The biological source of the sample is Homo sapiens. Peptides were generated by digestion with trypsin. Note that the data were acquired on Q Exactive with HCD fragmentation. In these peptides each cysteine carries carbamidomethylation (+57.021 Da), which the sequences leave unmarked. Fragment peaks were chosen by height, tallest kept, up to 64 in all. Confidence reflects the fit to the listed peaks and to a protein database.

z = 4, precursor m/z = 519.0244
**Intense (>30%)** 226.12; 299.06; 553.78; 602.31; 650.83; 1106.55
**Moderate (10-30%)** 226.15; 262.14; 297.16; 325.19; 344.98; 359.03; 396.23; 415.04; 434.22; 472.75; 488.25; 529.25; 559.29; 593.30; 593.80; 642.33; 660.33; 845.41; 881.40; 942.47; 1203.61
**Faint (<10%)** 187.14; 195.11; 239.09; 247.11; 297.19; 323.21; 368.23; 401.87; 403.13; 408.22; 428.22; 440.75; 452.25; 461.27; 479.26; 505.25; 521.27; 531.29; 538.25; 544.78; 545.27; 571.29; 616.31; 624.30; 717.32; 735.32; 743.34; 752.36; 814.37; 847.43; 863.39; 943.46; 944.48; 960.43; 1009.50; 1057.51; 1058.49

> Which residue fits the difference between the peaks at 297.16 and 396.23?
With a residue mass of 99.07, valine (V) matches the gap of 99.07.

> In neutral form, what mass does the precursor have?
By the relation M = (m/z − 1.00728) × 4, M is 2072.068 Da.

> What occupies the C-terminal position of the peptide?
Residue: lysine (K).

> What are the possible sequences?
APQVYTIPPPKEQM[+31.9898]AKDK (90%)

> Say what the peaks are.
internal PP (195.11), internal PQ (226.12), internal PK (226.15), y2 (262.14), b3 (297.16), internal PPK (323.21), internal PQV (325.19), a4 (368.23), b4 (396.23), y10+++ (401.87), y11+++ (434.22), internal PPKE (452.25), y4 (461.27), internal PQVY (488.25), y8++ (505.25), a5 (531.29), y9-H2O++ (544.78), y9-NH3++ (545.27), y9++ (553.78), b5 (559.29), y10-H2O++ (593.30), y10-H2O++ isotope (593.80), y10++ (602.31), y5 (624.30), b6-H2O (642.33), y11++ (650.83), b6 (660.33), y6 (752.36), y7-H2O (863.39), y7 (881.40), y16-NH3++ (944.48), y8 (1009.50), y9 (1106.55), y10 (1203.61)

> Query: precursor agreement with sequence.
The deviation from the calculated m/z of 519.0226 is +3.5 ppm.

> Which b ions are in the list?
b3, b4, b5 and b6.